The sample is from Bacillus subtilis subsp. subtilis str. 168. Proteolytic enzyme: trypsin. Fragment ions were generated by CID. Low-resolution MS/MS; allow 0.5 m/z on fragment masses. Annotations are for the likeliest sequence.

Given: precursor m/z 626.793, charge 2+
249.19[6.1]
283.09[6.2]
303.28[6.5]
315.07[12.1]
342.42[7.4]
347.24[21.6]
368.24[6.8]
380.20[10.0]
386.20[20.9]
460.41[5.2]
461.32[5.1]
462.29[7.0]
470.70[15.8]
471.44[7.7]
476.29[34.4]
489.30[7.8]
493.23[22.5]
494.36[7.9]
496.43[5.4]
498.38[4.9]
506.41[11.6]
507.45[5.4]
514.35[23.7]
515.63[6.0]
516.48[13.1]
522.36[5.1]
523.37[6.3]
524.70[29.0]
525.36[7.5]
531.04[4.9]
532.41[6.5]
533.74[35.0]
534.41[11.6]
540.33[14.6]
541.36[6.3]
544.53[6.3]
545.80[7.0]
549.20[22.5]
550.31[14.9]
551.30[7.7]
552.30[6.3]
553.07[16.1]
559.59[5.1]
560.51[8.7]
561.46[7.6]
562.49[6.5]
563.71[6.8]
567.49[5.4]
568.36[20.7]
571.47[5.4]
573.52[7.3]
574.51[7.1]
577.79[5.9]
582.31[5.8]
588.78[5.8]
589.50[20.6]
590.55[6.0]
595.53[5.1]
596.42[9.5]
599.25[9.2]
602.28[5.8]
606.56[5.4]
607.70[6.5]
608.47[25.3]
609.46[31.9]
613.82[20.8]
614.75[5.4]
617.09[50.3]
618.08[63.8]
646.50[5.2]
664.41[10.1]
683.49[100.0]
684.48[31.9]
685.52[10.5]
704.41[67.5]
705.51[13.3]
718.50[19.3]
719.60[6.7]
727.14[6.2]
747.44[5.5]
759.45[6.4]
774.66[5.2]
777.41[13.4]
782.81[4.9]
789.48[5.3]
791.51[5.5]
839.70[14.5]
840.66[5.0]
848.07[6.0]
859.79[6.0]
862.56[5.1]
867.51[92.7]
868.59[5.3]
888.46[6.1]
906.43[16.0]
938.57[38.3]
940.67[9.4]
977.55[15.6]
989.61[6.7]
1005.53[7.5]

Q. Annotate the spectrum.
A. y3+ +TAR 347.24, y4+ +E 476.29, y5+ +L 589.50, y6+ +D 704.41, y7+ +Y 867.51, y8+ +A 938.57, y9++ +Q 533.74, b3+ +ADQ 315.07, b4+ +A 386.20, b5+ +Y 549.20, b6+ +D 664.41, b7+ +L 777.41, b8+ +E 906.43, b4-H2O+ 368.24, b7-H2O+ 759.45, b8-H2O+ 888.46, parent-H2O++ 618.08, y5+ M+1 590.55, y6+ M+1 705.51, y7+ M+1 868.59

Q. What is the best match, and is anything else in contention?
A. ADQAYDLETAR [99%]

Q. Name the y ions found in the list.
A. y3, y4, y5, y6, y7, y8 and y9.